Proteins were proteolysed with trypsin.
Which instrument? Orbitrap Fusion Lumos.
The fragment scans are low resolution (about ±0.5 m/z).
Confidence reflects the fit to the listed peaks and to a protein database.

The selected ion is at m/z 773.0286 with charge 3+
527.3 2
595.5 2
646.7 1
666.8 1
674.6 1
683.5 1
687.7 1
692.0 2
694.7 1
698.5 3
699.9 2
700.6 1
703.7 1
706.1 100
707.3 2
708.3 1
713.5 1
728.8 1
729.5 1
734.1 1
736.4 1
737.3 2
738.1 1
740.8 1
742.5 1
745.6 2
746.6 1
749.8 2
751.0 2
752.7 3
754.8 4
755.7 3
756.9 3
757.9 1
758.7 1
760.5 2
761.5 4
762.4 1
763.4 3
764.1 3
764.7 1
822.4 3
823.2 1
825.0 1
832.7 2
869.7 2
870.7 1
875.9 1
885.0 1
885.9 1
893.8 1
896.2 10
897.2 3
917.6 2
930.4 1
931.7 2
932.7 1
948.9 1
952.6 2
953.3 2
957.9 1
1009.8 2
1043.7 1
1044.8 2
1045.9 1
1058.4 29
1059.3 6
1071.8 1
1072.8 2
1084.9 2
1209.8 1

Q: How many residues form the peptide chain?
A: 21 residues.

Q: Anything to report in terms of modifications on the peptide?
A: No.

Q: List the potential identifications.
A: {"AMPNIFMFRPADGNETAGSYK": 0.99}

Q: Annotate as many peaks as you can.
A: 822.4: y_15++; 896.2: y_16++; 1058.4: y_19++; 706.1: y_19+++